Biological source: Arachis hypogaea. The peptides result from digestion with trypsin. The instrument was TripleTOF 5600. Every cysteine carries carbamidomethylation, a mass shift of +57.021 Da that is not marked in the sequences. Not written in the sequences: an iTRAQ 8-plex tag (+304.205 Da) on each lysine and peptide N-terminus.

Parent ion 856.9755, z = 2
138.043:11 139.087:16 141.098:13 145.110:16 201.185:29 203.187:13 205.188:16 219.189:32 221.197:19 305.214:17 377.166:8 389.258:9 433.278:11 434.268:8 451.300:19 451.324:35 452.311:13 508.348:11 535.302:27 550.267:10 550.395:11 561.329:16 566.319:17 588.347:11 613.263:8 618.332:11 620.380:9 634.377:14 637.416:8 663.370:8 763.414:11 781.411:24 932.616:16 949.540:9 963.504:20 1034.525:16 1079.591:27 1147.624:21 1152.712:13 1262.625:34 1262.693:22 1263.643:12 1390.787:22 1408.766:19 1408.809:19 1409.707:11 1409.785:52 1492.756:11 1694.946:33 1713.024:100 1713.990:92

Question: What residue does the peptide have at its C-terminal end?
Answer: Lysine [K].

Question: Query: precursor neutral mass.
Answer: Subtract 1.00728 from the m/z and multiply the result by 2: 1711.936 Da.

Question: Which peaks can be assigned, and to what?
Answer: 451.324 = y1+ | 1079.591 = y7+ | 535.302 = b2+ | 634.377 = b3+ | 763.414 = b4+ | 963.504 = b6+ | 1034.525 = b7+ | 1147.624 = b8+ | 1262.625 = b9+ | 305.214 = intact tag

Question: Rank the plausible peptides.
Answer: TEVEAEAIDK 99%